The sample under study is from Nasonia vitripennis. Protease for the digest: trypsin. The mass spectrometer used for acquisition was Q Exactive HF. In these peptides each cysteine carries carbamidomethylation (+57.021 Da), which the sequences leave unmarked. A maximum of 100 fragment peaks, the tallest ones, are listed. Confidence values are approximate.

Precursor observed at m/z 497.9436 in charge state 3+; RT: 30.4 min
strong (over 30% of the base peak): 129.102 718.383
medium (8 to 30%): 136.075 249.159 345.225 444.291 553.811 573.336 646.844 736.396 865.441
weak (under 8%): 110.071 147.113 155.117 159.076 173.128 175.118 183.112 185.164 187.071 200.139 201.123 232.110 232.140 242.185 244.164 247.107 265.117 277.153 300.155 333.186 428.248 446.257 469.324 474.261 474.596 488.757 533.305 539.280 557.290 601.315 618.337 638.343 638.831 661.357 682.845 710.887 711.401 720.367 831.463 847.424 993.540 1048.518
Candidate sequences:
1) AKGELKEYEVIGR | near certain, 99%
Calculated mass: 1490.8093 Da; Observed mass: 1490.809 Da; Stretches of unproven order: none
Explained peaks: 175.118 y1, 232.140 y2, 345.225 y3, 444.291 y4, 573.336 y5, 736.396 y6, 865.441 y7, 993.540 y8, 553.811 y9(2+), 618.337 y10(2+), 646.844 y11(2+), 710.887 y12(2+), 474.261 y12(3+), 200.139 b2, 1048.518 b9, 718.383 y6-18, 847.424 y7-18, 488.757 y8-17(2+), 183.112 b2-17, 159.076 internal GE-28, 187.071 internal GE, 242.185 internal LK, 300.155 internal GEL, 428.248 internal KGEL, 136.075 imm Y